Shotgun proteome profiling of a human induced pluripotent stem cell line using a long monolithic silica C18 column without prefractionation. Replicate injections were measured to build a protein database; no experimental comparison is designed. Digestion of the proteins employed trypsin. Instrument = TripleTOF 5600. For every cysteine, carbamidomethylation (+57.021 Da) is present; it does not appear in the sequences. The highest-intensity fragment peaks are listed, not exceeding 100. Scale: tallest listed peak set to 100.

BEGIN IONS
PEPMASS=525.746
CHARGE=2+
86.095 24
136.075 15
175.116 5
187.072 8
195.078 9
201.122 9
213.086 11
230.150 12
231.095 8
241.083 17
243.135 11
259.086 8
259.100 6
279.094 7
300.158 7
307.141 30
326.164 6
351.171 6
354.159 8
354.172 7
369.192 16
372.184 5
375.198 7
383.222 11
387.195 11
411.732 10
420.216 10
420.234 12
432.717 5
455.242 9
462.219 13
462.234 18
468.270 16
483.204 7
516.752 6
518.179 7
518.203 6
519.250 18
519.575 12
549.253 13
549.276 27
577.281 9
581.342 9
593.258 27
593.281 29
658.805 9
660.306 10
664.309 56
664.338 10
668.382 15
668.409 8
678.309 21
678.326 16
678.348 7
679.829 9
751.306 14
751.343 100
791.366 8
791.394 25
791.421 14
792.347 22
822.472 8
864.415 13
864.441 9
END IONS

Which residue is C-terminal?
R, that is, arginine.

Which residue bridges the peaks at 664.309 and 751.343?
The gap equals 87.034 and corresponds to serine (S), which has a residue mass of 87.032.

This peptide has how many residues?
Its length is 10 residues.

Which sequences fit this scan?
ADLSAMSAER
Probability correct: 99%

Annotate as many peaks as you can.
{"y1": 175.116, "y3": 375.198, "y4": 462.234, "y5": 593.281, "y6": 664.309, "y7": 751.343, "y8": 864.415, "y8++": 432.717, "b2": 187.072, "b3": 300.158, "b4": 387.195, "parent-H2O++": 516.752, "immonium L/I": 86.095}